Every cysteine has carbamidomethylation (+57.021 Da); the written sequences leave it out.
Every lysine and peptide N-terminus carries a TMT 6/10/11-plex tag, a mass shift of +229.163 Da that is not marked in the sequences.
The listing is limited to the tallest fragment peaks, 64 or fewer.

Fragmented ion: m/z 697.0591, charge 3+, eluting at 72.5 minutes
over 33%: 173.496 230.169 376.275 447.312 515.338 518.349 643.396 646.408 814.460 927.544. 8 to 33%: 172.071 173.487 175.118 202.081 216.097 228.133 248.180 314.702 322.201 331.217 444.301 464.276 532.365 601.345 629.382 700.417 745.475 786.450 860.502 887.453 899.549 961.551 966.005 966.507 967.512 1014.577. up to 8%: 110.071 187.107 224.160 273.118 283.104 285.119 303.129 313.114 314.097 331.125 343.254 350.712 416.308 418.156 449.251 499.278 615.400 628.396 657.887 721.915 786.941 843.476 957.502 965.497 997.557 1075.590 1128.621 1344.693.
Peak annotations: 172.071 -> internal GN | 202.081 -> internal SN | 216.097 -> internal NT | 224.160 -> y2^2+ | 228.133 -> internal NL | 230.169 -> cleaved tag | 285.119 -> internal SNT-H2O | 303.129 -> internal SNT | 313.114 -> internal NTD-H2O | 331.125 -> internal NTD | 331.217 -> b1 | 376.275 -> y1 | 416.308 -> a2 | 418.156 -> internal SNTD | 444.301 -> b2 | 447.312 -> y2 | 515.338 -> b3 | 518.349 -> y3 | 615.400 -> a4 | 628.396 -> y4-H2O | 629.382 -> y4-NH3 | 643.396 -> b4 | 646.408 -> y4 | 700.417 -> b5 | 745.475 -> y5 | 814.460 -> b6 | 843.476 -> y6-NH3 | 860.502 -> y6 | 899.549 -> a7 | 927.544 -> b7 | 961.551 -> y7 | 997.557 -> b8-NH3 | 1014.577 -> b8 | 1075.590 -> y8 | 1128.621 -> b9 | 1344.693 -> b11
Suggested sequence: TIAQGNLSNTDVQAAK
Reliability: 99%
Modifications: only the fixed ones | Molecular formula: C83[13C]8H155N23[15N]2O30 | Calculated monoisotopic mass: 2088.1581 Da | Mass error: -1.2 ppm | Share of listed intensity explained: 73% | Measured neutral mass: 2088.155 Da

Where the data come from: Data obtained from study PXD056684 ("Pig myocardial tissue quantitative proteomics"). Sample from Sus scrofa domesticus. The sample: strain: Large White; material: myocardial tissue. Peptides were generated by digestion with trypsin. Acquisition details: instrument Orbitrap Fusion, fragmentation HCD.